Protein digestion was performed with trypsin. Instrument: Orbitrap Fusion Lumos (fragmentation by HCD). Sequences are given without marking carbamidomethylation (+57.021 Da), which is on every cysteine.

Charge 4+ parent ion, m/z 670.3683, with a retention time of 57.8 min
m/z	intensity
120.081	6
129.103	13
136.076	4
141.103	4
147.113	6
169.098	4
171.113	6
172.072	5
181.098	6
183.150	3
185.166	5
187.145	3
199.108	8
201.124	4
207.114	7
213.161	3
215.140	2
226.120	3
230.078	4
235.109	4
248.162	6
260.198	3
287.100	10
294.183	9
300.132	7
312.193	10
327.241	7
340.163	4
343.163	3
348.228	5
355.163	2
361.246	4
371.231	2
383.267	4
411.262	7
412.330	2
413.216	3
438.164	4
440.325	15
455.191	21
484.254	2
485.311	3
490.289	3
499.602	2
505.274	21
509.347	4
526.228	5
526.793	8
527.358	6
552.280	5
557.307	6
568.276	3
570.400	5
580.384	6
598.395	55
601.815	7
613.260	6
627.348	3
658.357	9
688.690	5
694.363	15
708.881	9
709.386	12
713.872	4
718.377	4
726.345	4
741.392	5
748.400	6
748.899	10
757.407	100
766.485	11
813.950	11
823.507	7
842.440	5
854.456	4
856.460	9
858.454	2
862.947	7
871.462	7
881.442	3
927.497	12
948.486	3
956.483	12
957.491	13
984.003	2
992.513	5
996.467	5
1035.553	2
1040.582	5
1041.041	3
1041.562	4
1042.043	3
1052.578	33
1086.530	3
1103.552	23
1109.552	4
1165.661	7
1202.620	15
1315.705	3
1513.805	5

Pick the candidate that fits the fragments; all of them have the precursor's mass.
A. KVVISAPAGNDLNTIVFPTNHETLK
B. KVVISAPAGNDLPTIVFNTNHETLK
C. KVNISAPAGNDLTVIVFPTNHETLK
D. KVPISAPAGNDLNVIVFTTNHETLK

Final answer: B, KVVISAPAGNDLPTIVFNTNHETLK.

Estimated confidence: confident
Annotated peaks:
* 757.407 = y13^2
* 598.395 = b6
* 1052.578 = b11
* 1103.552 = y9
* 505.274 = y13^3
* 455.191 = internal PAGND
* 1202.620 = y10
* 440.325 = b4
* 694.363 = y19^3
* 957.491 = y8 13C
* 129.103 = y1-18
* 709.386 = y12^2 13C
* 956.483 = y8
* 813.950 = y14^2
* 766.485 = b8
* 312.193 = internal LPT
* 748.899 = y13-17^2
* 287.100 = internal GND
* 294.183 = internal LPT-18
* 658.357 = y11^2
* 708.881 = y12^2
* 199.108 = internal PT
* 526.793 = b11^2
* 411.262 = internal PTIV
* 823.507 = b9
* 327.241 = b3
* 862.947 = y15-17^2
* 1165.661 = b12
* 871.462 = y15^2
* 601.815 = y10^2
* 120.081 = F immonium
* 171.113 = internal PT-28
* 580.384 = b6-18
* 527.358 = b5
* 181.098 = internal PT-18
* 748.400 = y13-18^2
* 147.113 = y1
* 185.166 = internal VI-28
* 842.440 = y7
* 1513.805 = y13
* 570.400 = a6
* 992.513 = y18^2
* 348.228 = b7^2
* 552.280 = y9^2
* 741.392 = y6
* 172.072 = internal GN
* 361.246 = y3
* 230.078 = internal ND
* 169.098 = internal AP
* 509.347 = b5-18
* 141.103 = internal AP-28
* 340.163 = internal PAGN
* 201.124 = internal IS
* 213.161 = internal VI
* 627.348 = y5
* 226.120 = internal PAG
* 948.486 = y17-17^2
* 490.289 = y4
* 1315.705 = y11
* 343.163 = internal NDL
* 568.276 = internal PAGNDL
* 1041.041 = y19^2
* 260.198 = y2
* 187.145 = internal TI-28
* 1086.530 = y9-17
* 1035.553 = b11-17
* 215.140 = internal TI
* 412.330 = a4
* 984.003 = y18-17^2
* 371.231 = internal VISA